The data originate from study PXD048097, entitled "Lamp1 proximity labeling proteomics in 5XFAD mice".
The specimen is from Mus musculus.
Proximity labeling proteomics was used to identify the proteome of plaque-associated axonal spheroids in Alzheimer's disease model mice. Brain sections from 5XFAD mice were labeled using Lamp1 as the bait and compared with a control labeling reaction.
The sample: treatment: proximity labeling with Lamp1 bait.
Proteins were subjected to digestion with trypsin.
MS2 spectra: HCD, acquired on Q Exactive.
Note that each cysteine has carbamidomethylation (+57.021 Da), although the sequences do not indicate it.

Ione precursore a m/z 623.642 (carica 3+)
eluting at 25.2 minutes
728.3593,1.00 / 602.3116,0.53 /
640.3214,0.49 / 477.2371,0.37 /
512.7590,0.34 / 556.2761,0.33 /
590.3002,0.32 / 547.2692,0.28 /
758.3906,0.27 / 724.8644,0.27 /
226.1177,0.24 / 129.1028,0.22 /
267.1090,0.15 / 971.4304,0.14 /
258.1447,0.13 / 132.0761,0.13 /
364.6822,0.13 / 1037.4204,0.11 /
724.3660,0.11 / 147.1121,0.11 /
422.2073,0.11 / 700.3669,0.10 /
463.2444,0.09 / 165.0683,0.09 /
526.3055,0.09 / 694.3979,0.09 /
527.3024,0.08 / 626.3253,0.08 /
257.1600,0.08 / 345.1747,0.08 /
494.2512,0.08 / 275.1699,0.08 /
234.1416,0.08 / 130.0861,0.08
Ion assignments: 129.10 [y1-H2O] | 130.09 [y1-NH3] | 147.11 [y1] | 226.12 [internal PQ] | 257.16 [y2-H2O] | 258.14 [y2-NH3] | 267.11 [b2] | 275.17 [y2] | 364.68 [b6^2] | 422.21 [y3] | 477.24 [b8^2] | 494.25 [b4] | 512.76 [b9^2] | 547.27 [b10-H2O^2] | 556.28 [b10^2] | 590.30 [y5] | 602.31 [p-CH4SO^3] | 640.32 [b12^2] | 700.37 [a6] | 724.37 [b14^2] | 728.36 [b6] | 758.39 [y7]
Peptide: HEARPHPQASPAPAM(ox)QK (firm, 99%)
Modified residues: oxidation on M15; Molecular formula: C79H125N27O24S; Calculated monoisotopic mass: 1867.9111 Da; Bonds covered: 10 of 16; Precursor neutral mass: 1867.904 Da; Order not fixed by the main ion series: H1-E2, A3-R4, P5-H6, P7-Q8, P11-A12, P13-A14